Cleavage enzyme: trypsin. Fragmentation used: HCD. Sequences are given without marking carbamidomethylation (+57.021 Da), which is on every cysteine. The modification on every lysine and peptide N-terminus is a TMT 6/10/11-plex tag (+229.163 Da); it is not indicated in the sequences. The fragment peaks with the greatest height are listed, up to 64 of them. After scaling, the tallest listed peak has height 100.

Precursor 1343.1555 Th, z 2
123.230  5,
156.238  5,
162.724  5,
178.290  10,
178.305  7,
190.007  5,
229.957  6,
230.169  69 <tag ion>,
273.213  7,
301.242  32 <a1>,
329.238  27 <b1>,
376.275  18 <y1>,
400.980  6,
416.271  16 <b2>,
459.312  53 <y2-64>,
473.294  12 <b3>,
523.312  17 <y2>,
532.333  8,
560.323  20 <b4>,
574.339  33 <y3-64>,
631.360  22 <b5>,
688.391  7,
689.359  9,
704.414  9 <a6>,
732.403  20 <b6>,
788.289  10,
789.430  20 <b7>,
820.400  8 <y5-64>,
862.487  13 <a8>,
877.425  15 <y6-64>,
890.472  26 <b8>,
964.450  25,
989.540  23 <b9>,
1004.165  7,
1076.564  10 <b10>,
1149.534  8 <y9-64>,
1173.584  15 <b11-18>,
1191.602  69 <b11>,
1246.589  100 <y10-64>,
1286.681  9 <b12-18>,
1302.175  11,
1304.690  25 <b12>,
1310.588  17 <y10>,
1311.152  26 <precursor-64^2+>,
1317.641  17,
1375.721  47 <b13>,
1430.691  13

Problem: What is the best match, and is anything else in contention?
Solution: VSGSATGTVSDLAPGQSGMDDM[+15.9949]K (98%)

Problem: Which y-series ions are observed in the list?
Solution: y1, y2 and y10.

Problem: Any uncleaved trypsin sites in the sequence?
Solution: No site was missed.